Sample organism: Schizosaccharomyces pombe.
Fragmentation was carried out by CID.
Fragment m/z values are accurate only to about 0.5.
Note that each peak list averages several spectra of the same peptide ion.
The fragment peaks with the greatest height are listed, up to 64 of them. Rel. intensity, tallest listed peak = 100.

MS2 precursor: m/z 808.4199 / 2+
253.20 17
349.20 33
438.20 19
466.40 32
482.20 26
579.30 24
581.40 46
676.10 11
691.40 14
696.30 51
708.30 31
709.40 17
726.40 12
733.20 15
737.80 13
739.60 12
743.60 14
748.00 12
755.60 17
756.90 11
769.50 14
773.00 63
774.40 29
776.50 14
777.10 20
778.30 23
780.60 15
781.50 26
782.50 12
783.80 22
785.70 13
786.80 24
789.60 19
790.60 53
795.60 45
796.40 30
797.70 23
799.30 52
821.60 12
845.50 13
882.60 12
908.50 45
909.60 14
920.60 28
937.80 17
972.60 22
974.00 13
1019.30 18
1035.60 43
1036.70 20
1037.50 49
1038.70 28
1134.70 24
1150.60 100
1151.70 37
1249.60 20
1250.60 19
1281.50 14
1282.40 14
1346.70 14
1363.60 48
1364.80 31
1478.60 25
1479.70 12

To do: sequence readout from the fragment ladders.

Precursor (2+) at m/z 808.4199: neutral mass 1614.825 Da.

y series, reading in from the C-terminus, initial value water plus a proton (19.018):
y? 482.20: +463.18 = unidentified residues
y? 581.40: +99.20 = V
y? 696.30: +114.90 = D
y? 795.60: +99.30 = V
y? 908.50: +112.90 = L/I
y? 1037.50: +129.00 = E
y? 1150.60: +113.10 = L/I
y? 1249.60: +99.00 = V
y? 1363.60: +114.00 = N
y? 1478.60: +115.00 = D
What remains between the final y ion and the whole peptide (MH+)? 137.23 = H

We read the b series from the N-terminus, starting from a proton (1.007):
b2 253.20: +252.19 = a gap, perhaps D + H
b4 466.40: +213.20 = a gap, perhaps G + R, or N + V
b5 579.30: +112.90 = L/I
b6 708.30: +129.00 = E
b7 821.60: +113.30 = L/I
b8 920.60: +99.00 = V
b9 1035.60: +115.00 = D
b10 1134.70: +99.10 = V
b11 1281.50: +146.80 = F
Gap between the last b ion and the whole peptide (MH+, less water): 316.32 = unidentified residues

These singly charged ions give only part of the sequence: HDNVLELVDVF<gap 316.32>. Leu and Ile weigh the same, so both are written L.

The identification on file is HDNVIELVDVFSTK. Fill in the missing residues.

Gap 316.32 -> STK (316.175)
Calculated mass 1614.825 Da; observed 1614.825 Da.

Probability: 99%
Fragment ions: b(2) 253.20, b(3)-H2O 349.20, a(4) 438.20, b(4) 466.40, y(4) 482.20, b(5) 579.30, y(5) 581.40, b(6)-NH3 691.40, y(6) 696.30, b(6) 708.30, b(6) 13C 709.40, y(7)-NH3 778.30, y(7) 795.60, p-H2O++ 799.30, b(7) 821.60, y(8) 908.50, y(8) 13C 909.60, b(8) 920.60, b(9) 1035.60, b(9) 13C 1036.70, y(9) 1037.50, y(9) 13C 1038.70, b(10) 1134.70, y(10) 1150.60, y(10) 13C 1151.70, y(11) 1249.60, y(11) 13C 1250.60, b(11) 1281.50, b(11) 13C 1282.40, y(12)-NH3 1346.70, y(12) 1363.60, y(13) 1478.60, y(13) 13C 1479.70